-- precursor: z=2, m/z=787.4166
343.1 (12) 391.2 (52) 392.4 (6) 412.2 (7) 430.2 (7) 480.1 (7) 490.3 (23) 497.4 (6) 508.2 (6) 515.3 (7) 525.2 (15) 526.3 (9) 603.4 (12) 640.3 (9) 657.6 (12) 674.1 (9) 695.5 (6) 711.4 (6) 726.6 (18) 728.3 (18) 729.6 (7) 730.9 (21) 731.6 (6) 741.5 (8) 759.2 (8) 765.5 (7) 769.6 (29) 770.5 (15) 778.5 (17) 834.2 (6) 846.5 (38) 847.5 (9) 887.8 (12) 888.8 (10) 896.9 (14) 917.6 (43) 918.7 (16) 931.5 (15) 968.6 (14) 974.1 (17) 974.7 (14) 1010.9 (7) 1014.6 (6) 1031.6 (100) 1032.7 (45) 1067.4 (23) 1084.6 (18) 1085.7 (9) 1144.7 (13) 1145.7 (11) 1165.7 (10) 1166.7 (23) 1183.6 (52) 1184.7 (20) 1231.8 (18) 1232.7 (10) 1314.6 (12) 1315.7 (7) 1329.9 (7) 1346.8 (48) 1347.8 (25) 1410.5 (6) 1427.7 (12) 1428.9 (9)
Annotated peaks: 391.2: y3 +MLK, 490.3: y4 +V, 603.4: y5 +L, 731.6: y6 +Q, 846.5: y7 +D, 917.6: y8 +A, 1031.6: y9 +N, 1144.7: y10 +L, 1231.8: y11 +S, 1346.8: y12 +D, 674.1: y12^2, 343.1: b3 +(+57.02)-GLD, 430.2: b4 +S, 728.3: b7 +LNA, 1084.6: b10 +DQL, 1183.6: b11 +V, 1314.6: b12 +M, 1427.7: b13 +L, 1014.6: y9-17, 412.2: b4-18, 640.3: b6-17, 711.4: b7-17, 1165.7: b11-18, 515.3: a5, 778.5: precursor-18^2, 392.4: y3 isotope, 847.5: y7 isotope, 918.7: y8 isotope, 1032.7: y9 isotope, 1085.7: b10 isotope, 1145.7: y10 isotope, 1184.7: b11 isotope, 1232.7: y11 isotope, 1315.7: b12 isotope, 1347.8: y12 isotope, 1428.9: b13 isotope
Possible peptides:
1. (+57.02)-GLDSLNADQLVMLK [tentative]
Neutral mass: 1572.819 Da

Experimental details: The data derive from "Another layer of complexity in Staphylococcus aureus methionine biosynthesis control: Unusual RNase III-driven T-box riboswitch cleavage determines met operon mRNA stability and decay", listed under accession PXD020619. The sample was sourced from Staphylococcus aureus subsp. aureus str. Newman. enzyme=trypsin. The method of fragmentation was CID. The fragment scans are low resolution (about ±0.5 m/z).